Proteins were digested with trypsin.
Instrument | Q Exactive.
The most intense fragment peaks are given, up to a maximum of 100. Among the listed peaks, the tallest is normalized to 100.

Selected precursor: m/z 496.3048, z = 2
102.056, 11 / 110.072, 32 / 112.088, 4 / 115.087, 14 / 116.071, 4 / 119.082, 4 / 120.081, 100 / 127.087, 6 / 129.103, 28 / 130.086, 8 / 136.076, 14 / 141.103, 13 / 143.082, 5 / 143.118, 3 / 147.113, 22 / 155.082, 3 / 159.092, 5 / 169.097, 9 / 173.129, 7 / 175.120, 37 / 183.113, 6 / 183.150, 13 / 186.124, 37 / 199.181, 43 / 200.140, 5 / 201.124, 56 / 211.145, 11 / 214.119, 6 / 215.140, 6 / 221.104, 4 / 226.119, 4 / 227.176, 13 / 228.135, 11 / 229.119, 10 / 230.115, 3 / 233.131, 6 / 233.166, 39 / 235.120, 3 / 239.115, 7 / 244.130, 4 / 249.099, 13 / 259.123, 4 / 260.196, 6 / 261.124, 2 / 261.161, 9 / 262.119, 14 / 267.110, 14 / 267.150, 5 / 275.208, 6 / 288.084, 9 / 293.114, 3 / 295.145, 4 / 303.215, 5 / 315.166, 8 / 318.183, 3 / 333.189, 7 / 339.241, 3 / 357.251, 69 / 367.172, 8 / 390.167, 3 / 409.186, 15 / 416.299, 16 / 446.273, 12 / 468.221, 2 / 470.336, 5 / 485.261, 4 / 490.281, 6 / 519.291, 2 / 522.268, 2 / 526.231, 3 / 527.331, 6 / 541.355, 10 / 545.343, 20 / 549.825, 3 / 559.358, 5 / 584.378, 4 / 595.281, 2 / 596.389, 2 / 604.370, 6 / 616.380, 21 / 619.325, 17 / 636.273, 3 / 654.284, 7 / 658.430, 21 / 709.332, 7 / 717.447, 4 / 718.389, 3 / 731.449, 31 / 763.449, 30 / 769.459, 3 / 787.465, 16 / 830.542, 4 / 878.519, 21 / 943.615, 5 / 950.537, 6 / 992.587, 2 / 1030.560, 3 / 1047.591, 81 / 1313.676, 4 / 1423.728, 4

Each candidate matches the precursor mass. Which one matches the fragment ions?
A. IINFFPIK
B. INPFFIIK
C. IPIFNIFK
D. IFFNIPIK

D. b and y ion matches: 5 for A, 5 for B, 4 for C and 9 for D.

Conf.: secure
Explained peaks: 120.08 (immonium F) | 129.10 (y(1)-H2O) | 130.09 (y(1)-NH3) | 147.11 (y(1)) | 233.17 (a(2)) | 260.20 (y(2)) | 261.16 (b(2)) | 339.24 (y(3)-H2O) | 357.25 (y(3)) | 409.19 (int FFN) | 470.34 (y(4)) | 522.27 (b(4)) | 584.38 (y(5)) | 731.45 (y(6)) | 878.52 (y(7))
Looks chimeric with: DIFGLLGTR/2 at m/z 496.28, with 175.12 (y(1)) | 229.12 (b(2)) | 333.19 (y(3)) | 446.27 (y(4)) | 559.36 (y(5)) | 616.38 (y(6)) | 763.45 (y(7))